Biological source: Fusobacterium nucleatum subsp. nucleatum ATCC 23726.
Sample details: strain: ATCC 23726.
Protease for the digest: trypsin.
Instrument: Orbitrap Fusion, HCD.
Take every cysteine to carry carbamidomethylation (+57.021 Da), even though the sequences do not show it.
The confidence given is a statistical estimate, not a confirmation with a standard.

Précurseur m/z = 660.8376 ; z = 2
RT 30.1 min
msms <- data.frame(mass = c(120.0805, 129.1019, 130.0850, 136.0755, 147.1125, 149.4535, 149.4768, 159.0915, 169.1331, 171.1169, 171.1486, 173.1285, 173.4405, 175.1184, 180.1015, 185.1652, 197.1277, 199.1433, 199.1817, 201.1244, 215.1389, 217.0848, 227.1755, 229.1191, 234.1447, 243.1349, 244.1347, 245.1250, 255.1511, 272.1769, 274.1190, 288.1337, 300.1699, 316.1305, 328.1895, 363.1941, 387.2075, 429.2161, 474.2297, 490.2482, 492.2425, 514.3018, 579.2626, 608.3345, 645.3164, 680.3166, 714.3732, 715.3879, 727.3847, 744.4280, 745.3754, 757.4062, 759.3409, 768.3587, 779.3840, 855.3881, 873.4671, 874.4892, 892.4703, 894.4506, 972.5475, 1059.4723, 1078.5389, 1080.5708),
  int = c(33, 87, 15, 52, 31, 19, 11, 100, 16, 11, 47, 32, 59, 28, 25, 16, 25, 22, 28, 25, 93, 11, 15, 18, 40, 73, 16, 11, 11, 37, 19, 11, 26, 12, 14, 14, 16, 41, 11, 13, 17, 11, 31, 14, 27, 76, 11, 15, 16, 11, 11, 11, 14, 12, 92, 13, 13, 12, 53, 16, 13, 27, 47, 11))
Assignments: 159.0915 -> imm(W) | 215.1389 -> a2 | 779.3840 -> y7 | 129.1019 -> y1-H2O | 680.3166 -> y6 | 243.1349 -> b2 | 892.4703 -> y8 | 1078.5389 -> y9 | 429.2161 -> b3 | 234.1447 -> y2 | 272.1769 -> int WL-CO | 173.1285 -> int VT-CO | 579.2626 -> y5 | 147.1125 -> y1 | 300.1699 -> int WL | 201.1244 -> int VT | 492.2425 -> y4 | 130.0850 -> y1-NH3 | 363.1941 -> y3 | 316.1305 -> int EW | 474.2297 -> y4-H2O | 288.1337 -> int EW-CO | 217.0848 -> int SE
Sequence: IEWLVTSEESK (very strong, 99%)
Monoisotopic mass: 1319.6609 Da | Error: -0.2 ppm | Matched intensity: 56% | Protein match: Uncharacterized protein (HMPREF0397_0003, D5R9W8) | Species: Fusobacterium nucleatum | Neutral mass: 1319.661 Da | Order not fixed by the main ion series: I1-E2